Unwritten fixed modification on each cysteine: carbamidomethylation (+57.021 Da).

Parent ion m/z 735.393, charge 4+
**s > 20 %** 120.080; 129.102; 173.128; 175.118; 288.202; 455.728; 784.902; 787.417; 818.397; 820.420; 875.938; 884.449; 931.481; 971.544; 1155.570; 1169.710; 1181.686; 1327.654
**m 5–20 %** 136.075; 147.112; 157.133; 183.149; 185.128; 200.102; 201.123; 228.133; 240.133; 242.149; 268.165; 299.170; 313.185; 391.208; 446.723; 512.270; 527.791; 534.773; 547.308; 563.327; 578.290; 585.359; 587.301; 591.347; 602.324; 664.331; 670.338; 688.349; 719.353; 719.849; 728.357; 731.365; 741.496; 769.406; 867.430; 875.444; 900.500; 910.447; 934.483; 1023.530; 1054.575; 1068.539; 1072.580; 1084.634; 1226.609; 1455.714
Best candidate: LSKEETVLATVQALQTASHLSQ[Deamidated]QADLR
Confidence in the match: 0.95
Mods: deamidation on Q22
Molecular formula: C125H212N36O45
Theoretical neutral mass: 2937.5407 Da
Explained intensity: 70%
Protein match: Dolichyl-diphosphooligosaccharide--protein glycosyltransferase subunit 2 (RPN2, P04844)
Order not shown by the fragments: L1-S2, K3-E5, Q23-D25
Annotation: y1 (175.118); y2 (288.202); y5 (602.324); y6 (731.365); y7 (818.397); y8 (931.481); y9 (1068.539); y9 2+ (534.773); y10 (1155.570); y10 2+ (578.290); y11 (1226.609); y12 (1327.654); y12 2+ (664.331); y13 (1455.714); y13 2+ (728.357); y14 2+ (784.902); y15 2+ (820.420); y16 2+ (884.449); b2 (201.123); b5 (587.301); b6 (688.349); b7 (787.417); b8 (900.500); b9 (971.544); b10 (1072.580); y13-H2O 2+ (719.353); y13-NH3 2+ (719.849); y16-H2O 2+ (875.444); y16-NH3 2+ (875.938); b6-H2O (670.338); b7-H2O (769.406); b10-H2O (1054.575); b10-H2O 2+ (527.791); a2 (173.128); int. LA-CO (157.133); int. LA (185.128); int. QA (200.102); int. VQ (228.133); int. LQ (242.149); int. VQA (299.170); int. QAL (313.185)

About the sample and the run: This sample is of Homo sapiens origin. Sample conditions: clinical group: histologically normal; time: fetal; material: testis; extract: basic reversed-phase peptide fractionation; method: basic reversed-phase fractionation, LTQ Orbitrap Elite; fraction: 17. Enzyme used for proteolysis: trypsin. These are HCD spectra.